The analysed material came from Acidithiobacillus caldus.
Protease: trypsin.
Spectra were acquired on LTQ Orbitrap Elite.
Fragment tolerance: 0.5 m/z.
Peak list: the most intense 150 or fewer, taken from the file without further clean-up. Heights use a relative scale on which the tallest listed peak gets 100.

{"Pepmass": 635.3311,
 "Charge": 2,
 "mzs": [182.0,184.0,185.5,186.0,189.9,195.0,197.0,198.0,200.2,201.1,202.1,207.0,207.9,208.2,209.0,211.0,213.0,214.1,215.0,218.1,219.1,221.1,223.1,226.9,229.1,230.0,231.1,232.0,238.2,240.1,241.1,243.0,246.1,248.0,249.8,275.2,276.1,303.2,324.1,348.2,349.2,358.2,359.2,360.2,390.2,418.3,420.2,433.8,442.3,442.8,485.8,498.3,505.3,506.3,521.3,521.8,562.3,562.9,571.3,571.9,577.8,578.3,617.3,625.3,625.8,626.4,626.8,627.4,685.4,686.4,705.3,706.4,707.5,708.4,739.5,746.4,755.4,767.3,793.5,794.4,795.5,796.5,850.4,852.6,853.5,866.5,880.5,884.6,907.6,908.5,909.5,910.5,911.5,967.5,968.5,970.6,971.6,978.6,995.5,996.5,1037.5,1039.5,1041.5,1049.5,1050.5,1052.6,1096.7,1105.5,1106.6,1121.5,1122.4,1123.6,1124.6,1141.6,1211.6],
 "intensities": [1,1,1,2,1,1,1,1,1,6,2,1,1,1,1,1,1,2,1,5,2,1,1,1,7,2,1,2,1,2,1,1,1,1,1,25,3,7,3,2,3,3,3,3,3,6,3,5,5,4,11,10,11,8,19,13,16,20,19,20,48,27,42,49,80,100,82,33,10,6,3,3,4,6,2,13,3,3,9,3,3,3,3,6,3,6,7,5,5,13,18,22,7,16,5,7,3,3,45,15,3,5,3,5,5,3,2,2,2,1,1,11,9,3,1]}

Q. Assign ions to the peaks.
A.
y2	218.1
y3	275.2
y4	390.2
y7	746.4
y9	970.6
y9++	485.8
y10	1041.5
y10++	521.3
y11++	577.8
b2	229.1
b7	793.5
b8	880.5
b9	995.5
b9++	498.3
b10	1052.6
b11	1123.6
b11++	562.3
y8-NH3	866.5
b9-NH3	978.6
a4	359.2
a9	967.5
precursor-H2O++	626.4
b7 isotope	794.4
y9 isotope	971.6
b9 isotope	996.5
b11 isotope	1124.6

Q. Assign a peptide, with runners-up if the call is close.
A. DLASHLRSDGAK [very strong]

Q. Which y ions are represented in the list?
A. y2, y3, y4, y7, y9, y10 and y11.